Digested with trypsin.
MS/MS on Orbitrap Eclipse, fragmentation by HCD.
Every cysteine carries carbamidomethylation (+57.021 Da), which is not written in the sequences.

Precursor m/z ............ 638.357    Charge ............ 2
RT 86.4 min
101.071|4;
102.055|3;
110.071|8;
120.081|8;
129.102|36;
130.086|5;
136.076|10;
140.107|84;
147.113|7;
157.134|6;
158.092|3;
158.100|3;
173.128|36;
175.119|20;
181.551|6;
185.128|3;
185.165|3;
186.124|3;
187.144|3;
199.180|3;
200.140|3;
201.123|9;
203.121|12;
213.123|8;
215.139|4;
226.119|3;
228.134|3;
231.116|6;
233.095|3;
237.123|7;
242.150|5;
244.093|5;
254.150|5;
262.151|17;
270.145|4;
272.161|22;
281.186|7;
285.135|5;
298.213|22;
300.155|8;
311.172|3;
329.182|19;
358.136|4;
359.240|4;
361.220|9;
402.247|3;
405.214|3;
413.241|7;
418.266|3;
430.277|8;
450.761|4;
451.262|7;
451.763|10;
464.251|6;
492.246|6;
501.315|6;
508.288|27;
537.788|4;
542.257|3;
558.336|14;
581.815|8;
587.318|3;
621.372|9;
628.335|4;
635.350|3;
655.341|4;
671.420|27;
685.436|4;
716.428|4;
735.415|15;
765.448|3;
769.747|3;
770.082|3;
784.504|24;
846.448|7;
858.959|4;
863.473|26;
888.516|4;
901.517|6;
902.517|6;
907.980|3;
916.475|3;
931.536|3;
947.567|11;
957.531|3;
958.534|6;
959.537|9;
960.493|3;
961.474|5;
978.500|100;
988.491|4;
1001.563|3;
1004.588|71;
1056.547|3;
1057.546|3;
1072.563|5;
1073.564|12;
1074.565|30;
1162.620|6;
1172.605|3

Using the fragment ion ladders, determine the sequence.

Precursor: m/z 638.357; charge: 2+; neutral mass: 1274.699 Da.

From a start of water plus a proton (19.018), the y ions read from the C-terminal end:
y1 175.119: +156.101 = R
y2 262.151: +87.032 = S
y3 361.220: +99.069 = V
y4 508.288: +147.068 = F
y5 621.372: +113.084 = L/I
y6 735.415: +114.043 = N
y7 863.473: +128.058 = Q
y8 978.500: +115.027 = D
y? 1162.620: +184.120 = tentatively A + L/I, order unknown
MH+ - last y ion: 113.09 = L/I

The b-ion series, read from the N-terminus, with a start of 1.007 (one proton):
b? 298.213: +297.206 = a gap of unknown composition
b? 413.241: +115.028 = D
b? 655.341: +242.100 = tentatively N + Q, order unknown

So far the sequence reads L<184.120>DQNLFVSR, with masses in place of the unread parts. Any L could be I.

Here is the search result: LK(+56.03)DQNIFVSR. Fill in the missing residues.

184.120 = K(+56.03) (calculated 184.121)
Peptide mass: 1274.698 Da (calculated).

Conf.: 0.90
Annotated peaks: y(1) (175.12); y(2) (262.15); y(3) (361.22); y(4) (508.29); y(5) (621.37); y(6) (735.42); y(7) (863.47); y(8) (978.50); y(9) (1162.62); y(9) 2+ (581.82); b(2) (298.21); b(3) (413.24); b(5) (655.34); y(1)-NH3 (158.09); y(7)-NH3 (846.45); y(8)-H2O (960.49); y(8)-NH3 (961.47); b(2)-NH3 (281.19); internal DQN (358.14); internal K(+56.03)DQN (542.26); imm Q (101.07); imm F (120.08)